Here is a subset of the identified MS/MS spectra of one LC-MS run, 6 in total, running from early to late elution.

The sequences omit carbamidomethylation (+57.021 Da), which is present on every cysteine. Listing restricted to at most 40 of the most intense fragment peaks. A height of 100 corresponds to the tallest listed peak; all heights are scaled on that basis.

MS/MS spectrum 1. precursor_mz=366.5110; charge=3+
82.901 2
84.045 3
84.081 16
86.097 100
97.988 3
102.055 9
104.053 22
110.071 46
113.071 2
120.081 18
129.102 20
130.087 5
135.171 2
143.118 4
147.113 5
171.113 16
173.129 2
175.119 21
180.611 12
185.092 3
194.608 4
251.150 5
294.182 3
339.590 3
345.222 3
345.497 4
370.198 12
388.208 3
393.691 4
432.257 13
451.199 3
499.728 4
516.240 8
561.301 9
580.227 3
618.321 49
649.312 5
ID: VPDHSMHFK (firm, 99%)
Modifications: none
Molecular formula: C49H72N14O13S
Precursor error: -1.1 ppm
Explained intensity: 34%
Measured neutral mass: 1096.511 Da
Residues the ladder does not order: S5-H7
Fragment annotation: {"y1+ +K": 147.113, "y2+ +F": 294.182, "y5+ +SMH": 649.312, "y6++ +H": 393.691, "y7++ +D": 451.199, "y8++ +P": 499.728, "y1-H2O+": 129.102, "y1-NH3+": 130.087, "K-NH3 immonium": 84.081, "M immonium": 104.053, "H immonium": 110.071, "F immonium": 120.081}

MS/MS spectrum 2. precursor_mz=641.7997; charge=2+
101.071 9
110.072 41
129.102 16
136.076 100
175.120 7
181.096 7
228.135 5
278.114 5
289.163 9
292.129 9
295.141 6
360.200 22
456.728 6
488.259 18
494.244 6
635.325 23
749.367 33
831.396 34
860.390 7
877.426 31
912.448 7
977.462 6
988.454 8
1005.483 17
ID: GGYQQNFQANR (firm, 99%)
Modifications: none
Molecular formula: C54H79N19O18
Precursor error: -0.2 ppm
Explained intensity: 69%
Measured neutral mass: 1281.585 Da
Residues the ladder does not order: G1-Y3
Fragment annotation: {"y1+ +R": 175.120, "y2+ +N": 289.163, "y3+ +A": 360.200, "y4+ +Q": 488.259, "y5+ +F": 635.325, "y6+ +N": 749.367, "y7+ +Q": 877.426, "y8+ +Q": 1005.483, "b3+ +GGY": 278.114, "y7-NH3+": 860.390, "y8-NH3+": 988.454, "int. YQ": 292.129, "Q immonium": 101.071, "Y immonium": 136.076}

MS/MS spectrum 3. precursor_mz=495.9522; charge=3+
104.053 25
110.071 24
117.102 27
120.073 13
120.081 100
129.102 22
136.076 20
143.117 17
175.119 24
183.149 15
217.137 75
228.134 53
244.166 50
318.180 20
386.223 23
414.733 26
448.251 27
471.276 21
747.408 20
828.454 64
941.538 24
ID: VQFGILGPEEIKR (good, 90%)
Modifications: none
Molecular formula: C68H112N18O19
Precursor error: -0.2 ppm
Explained intensity: 51%
Measured neutral mass: 1484.835 Da
Residues the ladder does not order: V1-Q2, F3-I5, P8-K12
Fragment annotation: {"y1+ +R": 175.119, "y6++": 386.223, "y7+ +G": 828.454, "y7++": 414.733, "y8+ +L": 941.538, "y8++": 471.276, "b2+ +VQ": 228.134, "int. FGI": 318.180, "F immonium": 120.081}

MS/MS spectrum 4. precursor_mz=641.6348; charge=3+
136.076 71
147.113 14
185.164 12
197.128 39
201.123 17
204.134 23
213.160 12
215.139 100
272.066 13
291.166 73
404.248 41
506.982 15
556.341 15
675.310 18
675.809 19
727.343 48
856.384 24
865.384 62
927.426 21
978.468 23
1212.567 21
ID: ELFSPHGDIAECYLSGK (firm, 99%)
Modifications: only the fixed ones
Molecular formula: C85H127N21O28S
Precursor error: -2.8 ppm
Explained intensity: 81%
Measured neutral mass: 1921.883 Da
Residues the ladder does not order: E1-P5, H6-I9, C12-Y13
Fragment annotation: {"y1+ +K": 147.113, "y2+ +G": 204.134, "y3+ +S": 291.166, "y4+ +L": 404.248, "y6+ +CY": 727.343, "y7+ +E": 856.384, "y8+ +A": 927.426, "y12++": 675.310, "b8-H2O+": 865.384, "b9-H2O+": 978.468, "a2+": 215.139, "int. LS": 201.123, "Y immonium": 136.076, "y12++ 13C": 675.809}

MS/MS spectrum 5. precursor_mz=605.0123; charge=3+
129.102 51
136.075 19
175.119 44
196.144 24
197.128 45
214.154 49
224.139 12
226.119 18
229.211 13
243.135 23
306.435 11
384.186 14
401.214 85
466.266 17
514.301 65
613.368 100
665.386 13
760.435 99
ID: QLLEVLDNKFVIPER (good, 90%)
Modifications: none
Molecular formula: C83H137N21O24
Precursor error: +0.3 ppm
Explained intensity: 74%
Measured neutral mass: 1812.015 Da
Residues the ladder does not order: Q1-E4, V5-K9, P13-E14
Fragment annotation: {"y1+ +R": 175.119, "y3+ +PE": 401.214, "y4+ +I": 514.301, "y5+ +V": 613.368, "y6+ +F": 760.435, "y11++": 665.386, "y3-NH3+": 384.186, "b2-H2O+": 224.139, "b4-H2O+": 466.266, "a2+": 214.154, "int. LE": 243.135}

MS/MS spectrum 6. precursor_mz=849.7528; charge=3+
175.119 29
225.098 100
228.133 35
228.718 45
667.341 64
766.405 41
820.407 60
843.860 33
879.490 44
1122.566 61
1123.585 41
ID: SHPPTTAQYQNSLNELVSLYER (good, 90%)
Modifications: none
Molecular formula: C111H171N31O38
Precursor error: -1.4 ppm
Explained intensity: 78%
Measured neutral mass: 2546.237 Da
Residues the ladder does not order: S1-H2, P3-Q8, Y9-L13, N14-E15, S18-E21
Fragment annotation: {"y1+ +R": 175.119, "y5+": 667.341, "y6+ +V": 766.405, "y7+ +L": 879.490, "y9+ +NE": 1122.566, "b2+ +SH": 225.098, "b8+": 820.407, "int. LN": 228.133}

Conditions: Organism of origin: Caenorhabditis elegans. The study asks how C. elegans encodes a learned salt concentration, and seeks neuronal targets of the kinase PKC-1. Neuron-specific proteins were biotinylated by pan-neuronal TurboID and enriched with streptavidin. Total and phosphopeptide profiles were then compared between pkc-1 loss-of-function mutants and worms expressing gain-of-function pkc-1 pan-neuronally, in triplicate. The protein sample was treated with trypsin for digestion. Instrument: Q Exactive HF; fragmentation: HCD.